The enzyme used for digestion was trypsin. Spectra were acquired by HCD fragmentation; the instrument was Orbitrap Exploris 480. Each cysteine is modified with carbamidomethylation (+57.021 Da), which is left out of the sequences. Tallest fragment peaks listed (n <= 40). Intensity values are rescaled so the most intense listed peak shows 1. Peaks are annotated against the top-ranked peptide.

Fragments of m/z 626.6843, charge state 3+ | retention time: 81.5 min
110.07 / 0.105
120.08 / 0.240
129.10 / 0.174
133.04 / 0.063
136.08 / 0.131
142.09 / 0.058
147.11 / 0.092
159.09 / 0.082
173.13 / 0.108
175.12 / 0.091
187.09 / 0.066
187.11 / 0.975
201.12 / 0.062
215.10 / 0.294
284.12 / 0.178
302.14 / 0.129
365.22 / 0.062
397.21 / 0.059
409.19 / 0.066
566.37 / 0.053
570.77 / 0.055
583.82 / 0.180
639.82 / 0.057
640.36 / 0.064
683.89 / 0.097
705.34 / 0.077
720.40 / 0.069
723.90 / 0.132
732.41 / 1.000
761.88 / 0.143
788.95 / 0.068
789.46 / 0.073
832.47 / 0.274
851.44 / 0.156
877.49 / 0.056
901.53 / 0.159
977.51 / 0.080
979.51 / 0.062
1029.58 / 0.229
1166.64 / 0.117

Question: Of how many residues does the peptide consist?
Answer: Number of residues: 16.

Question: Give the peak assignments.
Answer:
mz,ion
110.07,H immonium
159.09,W immonium
173.13,int. SL-CO
175.12,y1
187.11,a2
201.12,int. SL
215.10,b2
284.12,b3-H2O
302.14,b3
397.21,b4-H2O
583.82,y9++
640.36,y10++
683.89,y11++
723.90,y12-NH3++
732.41,y12++
788.95,y13++
789.46,y13++ isotope
832.47,y14++
901.53,y7
977.51,b9
1029.58,y8
1166.64,y9

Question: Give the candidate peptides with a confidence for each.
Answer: DVSLPSLHQNSLWLLR
Chance of being right: 0.90

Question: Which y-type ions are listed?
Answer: y1, y7, y8, y9, y10, y11, y12, y13 and y14.

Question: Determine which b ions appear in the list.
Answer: b2, b3 and b9.